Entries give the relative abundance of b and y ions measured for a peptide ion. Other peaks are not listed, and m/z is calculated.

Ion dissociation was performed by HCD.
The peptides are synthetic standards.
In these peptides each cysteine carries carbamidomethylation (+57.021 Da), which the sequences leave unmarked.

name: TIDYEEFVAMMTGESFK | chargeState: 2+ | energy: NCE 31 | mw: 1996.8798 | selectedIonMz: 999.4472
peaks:
- 1001.4431:100.0 = y9
- 330.1660:69.0 = b3
- 930.4059:52.0 = y8
- 668.3250:43.0 = y6
- 1100.5115:42.0 = y10
- 799.3655:41.0 = y7
- 215.1390:36.0 = b2
- 567.2773:33.0 = y5
- 1247.5798:33.0 = y11
- 381.2133:31.0 = y3
- 1376.6224:22.0 = y12
- 1505.6650:13.0 = y13
- 294.1812:10.0 = y2
- 147.1128:9.0 = y1
- 493.2293:9.0 = b4
- 510.2558:8.0 = y4
- 751.3145:8.0 = b6
- 622.2719:7.0 = b5
- 753.3362:7.0 = y13^2
- 1668.7284:5.0 = y14
- 1783.7554:4.0 = y15
- 898.3829:2.0 = b7
- 997.4513:2.0 = b8
- 1488.6385:2.0 = b13

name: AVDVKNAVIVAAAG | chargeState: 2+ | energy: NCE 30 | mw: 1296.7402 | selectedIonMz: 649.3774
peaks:
- 505.3057:100.0 = b10^2
- 910.5356:82.0 = b9
- 455.7715:70.0 = b9^2
- 540.8242:43.0 = b11^2
- 797.4516:38.0 = b8
- 399.2294:17.0 = b8^2
- 147.0764:15.0 = y2
- 171.1128:14.0 = b2
- 1009.6041:11.0 = b10
- 218.1135:8.0 = y3
- 289.1506:6.0 = y4
- 698.3832:6.0 = b7
- 286.1397:5.0 = b3
- 1080.6411:5.0 = b11
- 385.2082:4.0 = b4
- 627.3461:4.0 = b6
- 388.2191:3.0 = y5
- 576.3428:3.0 = b12^2
- 513.3031:2.0 = b5
- 349.6952:1.0 = b7^2

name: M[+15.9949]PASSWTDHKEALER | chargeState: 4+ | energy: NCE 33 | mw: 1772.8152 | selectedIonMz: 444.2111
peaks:
- 441.7432:100.0 = y7^2
- 549.7805:62.0 = y9^2
- 617.3253:60.0 = y5
- 745.4203:42.0 = y6
- 175.1190:37.0 = y1
- 488.2827:32.0 = y4
- 499.2567:24.0 = y8^2
- 304.1616:22.0 = y2
- 417.2456:19.0 = y3
- 245.0954:14.0 = b2
- 316.1326:14.0 = b3
- 373.2138:12.0 = y6^2
- 642.8202:12.0 = y10^2
- 686.3362:10.0 = y11^2
- 729.8522:10.0 = y12^2
- 882.4792:9.0 = y7
- 366.8561:7.0 = y9^3
- 765.3708:7.0 = y13^2
- 333.1736:5.0 = y8^3
- 403.1646:5.0 = b4
- 294.8312:4.0 = y7^3
- 428.8826:3.0 = y10^3
- 542.9339:3.0 = y14^3
- 997.5061:3.0 = y8
- 1098.5538:3.0 = y9

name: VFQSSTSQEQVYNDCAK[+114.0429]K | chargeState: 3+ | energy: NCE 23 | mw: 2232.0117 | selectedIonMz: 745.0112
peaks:
- 929.9154:100.0 = y15^2
- 993.9447:88.0 = y16^2
- 994.4476:77.0 = b9
- 247.1441:35.0 = b2
- 886.3994:32.0 = y14^2
- 1012.4517:32.0 = y7
- 842.8834:21.0 = y13^2
- 375.2027:20.0 = b3
- 792.3596:15.0 = y12^2
- 849.3883:15.0 = y6
- 1067.4789:14.0 = y17^2
- 735.3454:8.0 = y5
- 1111.5200:8.0 = y8
- 506.7295:7.0 = y7^2
- 147.1128:5.0 = y1
- 462.2347:5.0 = b4
- 620.3185:5.0 = y4
- 748.8436:5.0 = y11^2
- 1122.5062:5.0 = b10
- 389.2507:4.0 = y2
- 1221.5746:4.0 = b11
- 1239.5786:4.0 = y9
- 425.1978:3.0 = y6^2
- 684.8143:3.0 = y10^2
- 1368.6212:3.0 = y10
- 549.2667:2.0 = b5
- 556.2637:2.0 = y8^2
- 650.3144:2.0 = b6
- 460.2878:1.0 = y3

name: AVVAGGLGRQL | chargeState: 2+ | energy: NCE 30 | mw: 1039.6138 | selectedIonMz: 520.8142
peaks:
- 700.4100:100.0 = y7
- 771.4471:92.0 = y8
- 171.1128:73.0 = b2
- 270.1812:48.0 = b3
- 870.5156:40.0 = y9
- 473.2831:27.0 = y4
- 643.3886:22.0 = y6
- 341.2183:10.0 = b4
- 435.7614:9.0 = y9^2
- 586.3671:9.0 = y5
- 132.1019:5.0 = y1
- 398.2398:5.0 = b5
- 350.7086:3.0 = y7^2
- 386.2272:3.0 = y8^2
- 455.2613:3.0 = b6
- 781.4679:3.0 = b9
- 260.1605:2.0 = y2
- 416.2616:2.0 = y3
- 909.5265:2.0 = b10

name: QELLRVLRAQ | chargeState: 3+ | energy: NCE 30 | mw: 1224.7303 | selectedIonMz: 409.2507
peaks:
- 484.8218:100.0 = y8^2
- 428.2798:97.0 = y7^2
- 371.7378:49.0 = y6^2
- 549.3431:34.0 = y9^2
- 586.3671:26.0 = y5
- 487.2987:25.0 = y4
- 147.0764:23.0 = y1
- 540.3378:14.0 = b9^2
- 374.2146:9.0 = y3
- 218.1135:6.0 = y2

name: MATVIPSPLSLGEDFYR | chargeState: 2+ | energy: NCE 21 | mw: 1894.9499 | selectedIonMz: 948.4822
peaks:
- 1380.6794:100.0 = y12
- 516.2850:31.0 = b5
- 403.2010:25.0 = b4
- 690.8433:17.0 = y12^2
- 747.3854:8.0 = y13^2
- 1493.7634:8.0 = y13
- 1196.5946:6.0 = y10
- 304.1326:3.0 = b3
- 613.3378:2.0 = b6
- 700.3698:2.0 = b7
- 786.3417:2.0 = y6
- 847.4434:2.0 = y15^2
- 986.4578:2.0 = y8
- 1283.6266:2.0 = y11
- 203.0849:1.0 = b2
- 598.8010:1.0 = y10^2
- 796.9196:1.0 = y14^2

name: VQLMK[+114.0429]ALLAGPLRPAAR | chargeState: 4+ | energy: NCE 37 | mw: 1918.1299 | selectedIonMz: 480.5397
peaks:
- 454.7749:100.0 = y9^2
- 511.3169:95.0 = y10^2
- 603.3775:78.0 = y12^2
- 567.8589:53.0 = y11^2
- 228.1343:47.0 = b2
- 419.2563:42.0 = y8^2
- 175.1190:34.0 = y1
- 414.2459:25.0 = y4
- 724.4464:25.0 = y13^2
- 341.2183:24.0 = b3
- 390.7456:9.0 = y7^2
- 789.9667:8.0 = y14^2
- 785.4338:6.0 = b6
- 342.2192:5.0 = y6^2

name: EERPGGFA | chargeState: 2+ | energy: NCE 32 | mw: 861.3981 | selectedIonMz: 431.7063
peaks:
- 626.2892:100.0 = b6
- 773.3577:25.4 = b7
- 237.1234:22.0 = y2
- 604.3202:20.3 = y6
- 415.1936:16.9 = b3
- 733.3628:10.2 = y7
- 448.2191:8.5 = y5
- 259.0925:3.4 = b2
- 569.2678:3.4 = b5

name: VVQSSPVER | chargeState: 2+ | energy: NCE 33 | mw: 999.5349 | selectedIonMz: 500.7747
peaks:
- 802.4053:100.0 = y7
- 674.3468:89.0 = y6
- 500.2827:51.0 = y4
- 175.1190:33.0 = y1
- 199.1441:31.0 = b2
- 587.3148:29.0 = y5
- 250.6450:23.0 = y4^2
- 304.1616:9.0 = y2
- 327.2027:9.0 = b3
- 403.2299:7.0 = y3
- 901.4738:7.0 = y8
- 294.1610:6.0 = y5^2
- 401.7063:5.0 = y7^2
- 697.3879:3.0 = b7
- 414.2347:1.0 = b4
- 451.2405:1.0 = y8^2